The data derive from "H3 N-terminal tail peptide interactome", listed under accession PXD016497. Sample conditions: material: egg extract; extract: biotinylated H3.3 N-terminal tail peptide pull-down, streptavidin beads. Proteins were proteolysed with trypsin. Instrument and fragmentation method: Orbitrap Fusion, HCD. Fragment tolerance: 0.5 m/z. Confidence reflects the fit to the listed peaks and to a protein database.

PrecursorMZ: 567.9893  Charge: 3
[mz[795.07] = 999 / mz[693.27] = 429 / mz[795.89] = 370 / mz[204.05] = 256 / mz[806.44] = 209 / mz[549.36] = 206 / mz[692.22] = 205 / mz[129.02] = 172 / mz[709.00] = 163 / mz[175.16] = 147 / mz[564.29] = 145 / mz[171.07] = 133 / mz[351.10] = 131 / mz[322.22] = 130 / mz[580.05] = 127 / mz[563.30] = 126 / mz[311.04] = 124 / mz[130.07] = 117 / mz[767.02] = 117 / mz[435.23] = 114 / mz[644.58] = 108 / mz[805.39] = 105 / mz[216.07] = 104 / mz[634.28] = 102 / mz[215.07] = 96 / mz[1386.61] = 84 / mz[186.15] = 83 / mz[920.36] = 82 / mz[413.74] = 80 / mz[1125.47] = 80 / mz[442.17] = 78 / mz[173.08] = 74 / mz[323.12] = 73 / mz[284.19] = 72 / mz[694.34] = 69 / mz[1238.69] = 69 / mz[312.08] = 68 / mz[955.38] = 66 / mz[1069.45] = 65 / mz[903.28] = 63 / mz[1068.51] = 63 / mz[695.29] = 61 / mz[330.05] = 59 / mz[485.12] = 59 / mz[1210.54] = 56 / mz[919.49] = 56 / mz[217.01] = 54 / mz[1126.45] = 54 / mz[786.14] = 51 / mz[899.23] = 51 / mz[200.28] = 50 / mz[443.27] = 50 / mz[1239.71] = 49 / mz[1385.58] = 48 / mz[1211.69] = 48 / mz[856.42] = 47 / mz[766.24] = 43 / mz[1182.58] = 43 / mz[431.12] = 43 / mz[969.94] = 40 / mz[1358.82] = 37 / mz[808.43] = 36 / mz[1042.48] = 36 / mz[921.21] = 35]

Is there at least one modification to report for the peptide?
No modifications to list.

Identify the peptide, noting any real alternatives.
IGDEEVGRIVIGLFGK (99%)

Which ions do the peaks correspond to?
129.02 [y1-H2O+], 171.07 [b2+], 186.15 [y2-H2O+], 204.05 [y2+], 322.22 [b6++], 351.10 [y3+], 485.12 [b9++], 580.05 [y11++], 634.28 [y6+], 644.58 [y12++], 709.00 [y13++], 766.24 [y14++], 795.07 [y15++], 856.42 [b8+], 1068.51 [b10+], 1238.69 [b12+], 1239.71 [b12+ isotope]